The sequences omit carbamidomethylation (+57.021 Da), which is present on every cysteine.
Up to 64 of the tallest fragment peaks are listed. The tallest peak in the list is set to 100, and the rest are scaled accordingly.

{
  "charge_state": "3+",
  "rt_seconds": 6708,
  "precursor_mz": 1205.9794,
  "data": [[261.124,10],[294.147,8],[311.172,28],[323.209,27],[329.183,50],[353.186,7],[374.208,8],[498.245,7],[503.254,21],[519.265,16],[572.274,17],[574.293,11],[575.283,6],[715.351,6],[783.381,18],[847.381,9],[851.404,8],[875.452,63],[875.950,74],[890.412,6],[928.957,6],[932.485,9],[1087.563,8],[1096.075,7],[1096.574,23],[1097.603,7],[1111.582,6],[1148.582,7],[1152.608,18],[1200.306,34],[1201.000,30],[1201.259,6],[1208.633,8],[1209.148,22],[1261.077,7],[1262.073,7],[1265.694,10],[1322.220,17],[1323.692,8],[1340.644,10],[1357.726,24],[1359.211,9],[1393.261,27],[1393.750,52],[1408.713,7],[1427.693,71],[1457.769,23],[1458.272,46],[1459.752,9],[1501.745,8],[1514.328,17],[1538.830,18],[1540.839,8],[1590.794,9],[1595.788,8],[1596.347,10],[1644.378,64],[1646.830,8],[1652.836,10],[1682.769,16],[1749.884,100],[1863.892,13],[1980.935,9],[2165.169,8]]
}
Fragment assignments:
| m/z | ion |
|---|---|
| 519.265 | y4 |
| 1427.693 | y12 |
| 1652.836 | y14 |
| 1749.884 | y15 |
| 875.452 | y15^2 |
| 1208.633 | y21^2 |
| 1322.220 | y23^2 |
| 1357.726 | y24^2 |
| 1393.261 | y25^2 |
| 1457.769 | y26^2 |
| 1514.328 | y27^2 |
| 1644.378 | y29^2 |
| 329.183 | b3 |
| 1087.563 | b10 |
| 311.172 | b3-H2O |
| 572.274 | b5-NH3 |
| 1540.839 | b28-NH3^2 |
| 1200.306 | parent-NH3^3 |
| 261.124 | internal PY |
| 323.209 | internal PPK |
| 374.208 | internal LPY |
| 503.254 | internal PYLE |
| 574.293 | internal PYLEA |
| 875.950 | y15^2 13C |
| 1458.272 | y26^2 13C |
Match: QSLPYLEAANLLLQAQLPPKPPAWAWAEGWTR 0.90
Modifications: none; Chemical formula: C171H255N43O44; Theoretical neutral mass: 3614.9038 Da; Mass error: +3.5 ppm; Organism: Homo sapiens; Neutral mass: 3614.916 Da; Order not shown by the fragments: Q1-L3, P4-Y5, L12-L17, P19-K20, P21-E28, G29-R32

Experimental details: Taxon: Homo sapiens. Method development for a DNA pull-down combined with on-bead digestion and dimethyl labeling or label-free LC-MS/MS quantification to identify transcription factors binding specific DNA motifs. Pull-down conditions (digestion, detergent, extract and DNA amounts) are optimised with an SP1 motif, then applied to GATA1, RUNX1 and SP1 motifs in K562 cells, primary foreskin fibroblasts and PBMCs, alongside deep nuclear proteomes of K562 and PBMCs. Conditions of this sample: treatment: SP1 motif DNA; method: label-free; reduction/alkylation: TCEP and MMTS. The proteins underwent trypsin digestion. The fragmentation method was HCD.